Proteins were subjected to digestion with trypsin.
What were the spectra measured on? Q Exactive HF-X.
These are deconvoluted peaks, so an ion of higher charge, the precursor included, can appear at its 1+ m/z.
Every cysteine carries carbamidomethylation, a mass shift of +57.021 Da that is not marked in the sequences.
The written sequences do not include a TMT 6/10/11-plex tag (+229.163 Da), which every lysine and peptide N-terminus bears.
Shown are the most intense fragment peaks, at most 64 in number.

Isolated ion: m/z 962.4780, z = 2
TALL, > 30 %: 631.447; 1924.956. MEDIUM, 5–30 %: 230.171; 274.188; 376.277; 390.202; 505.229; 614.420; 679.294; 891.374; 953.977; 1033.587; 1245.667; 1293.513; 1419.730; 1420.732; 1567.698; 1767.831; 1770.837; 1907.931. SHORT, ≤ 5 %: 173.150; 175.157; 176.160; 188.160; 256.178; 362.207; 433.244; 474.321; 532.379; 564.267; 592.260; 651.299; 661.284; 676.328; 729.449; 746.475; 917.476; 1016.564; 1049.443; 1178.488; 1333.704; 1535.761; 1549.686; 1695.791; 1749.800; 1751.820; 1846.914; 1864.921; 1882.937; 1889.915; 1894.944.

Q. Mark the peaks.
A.
y1 +K	376.277
y2 +R	532.379
y3 +V	631.447
y4 +D	746.475
y7 +SAE	1033.587
y9 +PD	1245.667
y11 +SS	1419.730
b1 +C	390.202
b2 +D	505.229
b3 +S	592.260
b4 +S	679.294
b6 +PD	891.374
b8 +SA	1049.443
b9 +E	1178.488
b10 +D	1293.513
y3-NH3	614.420
y4-NH3	729.449
y7-NH3	1016.564
b4-H2O	661.284
a1	362.207
a3	564.267
a4	651.299
internal VR	256.178
whole tag	230.171
y11 isotope	1420.732

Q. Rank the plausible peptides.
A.
- CDSSPDSAEDVRK 99%

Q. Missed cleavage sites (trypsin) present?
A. Count: 1. Location: after R12.

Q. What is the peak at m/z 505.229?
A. The peak at m/z 505.229 is b2: the first 2 residues (CD), charge 1+.